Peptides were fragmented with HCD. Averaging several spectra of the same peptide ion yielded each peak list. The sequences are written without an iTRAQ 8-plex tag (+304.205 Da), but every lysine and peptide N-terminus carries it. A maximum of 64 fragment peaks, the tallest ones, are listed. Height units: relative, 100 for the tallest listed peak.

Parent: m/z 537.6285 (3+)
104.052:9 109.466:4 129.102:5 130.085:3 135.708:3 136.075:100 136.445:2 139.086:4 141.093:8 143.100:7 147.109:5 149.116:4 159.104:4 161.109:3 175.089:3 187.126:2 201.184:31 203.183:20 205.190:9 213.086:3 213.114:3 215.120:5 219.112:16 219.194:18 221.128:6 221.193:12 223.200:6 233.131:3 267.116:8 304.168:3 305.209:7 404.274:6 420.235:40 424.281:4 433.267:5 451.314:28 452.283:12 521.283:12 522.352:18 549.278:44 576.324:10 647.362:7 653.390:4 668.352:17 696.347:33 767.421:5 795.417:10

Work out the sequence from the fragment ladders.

Precursor m/z 537.6285 at 3+ works out to 1609.864 Da neutral mass.

y series (read from the C-terminus; start 19.018, water plus a proton):
y1 451.314: +432.296 = K(+304.21)
y2 522.352: +71.038 = A
y3 653.390: +131.038 = M
Spacing between the final y ion and MH+: 957.48 = unidentified residues

b series, read from the N-terminus, starting from a proton (1.007):
b1 420.235: +419.228 = D with the terminal +304.21
b2 549.278: +129.043 = E
b3 696.347: +147.069 = F
b4 795.417: +99.070 = V

b 795.417 plus y 653.390 differs from the neutral mass plus two protons by 163.07 = Y

Answer: the peptide is DEFVYMAK, with calculated mass 1609.864 Da.

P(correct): 0.99
Fragment annotation: 104.052: imm(M) | 136.075: imm(Y) | 305.209: whole tag | 420.235: b1 | 451.314: y1 | 521.283: a2 | 522.352: y2 | 549.278: b2 | 653.390: y3 | 668.352: a3 | 696.347: b3 | 767.421: a4 | 795.417: b4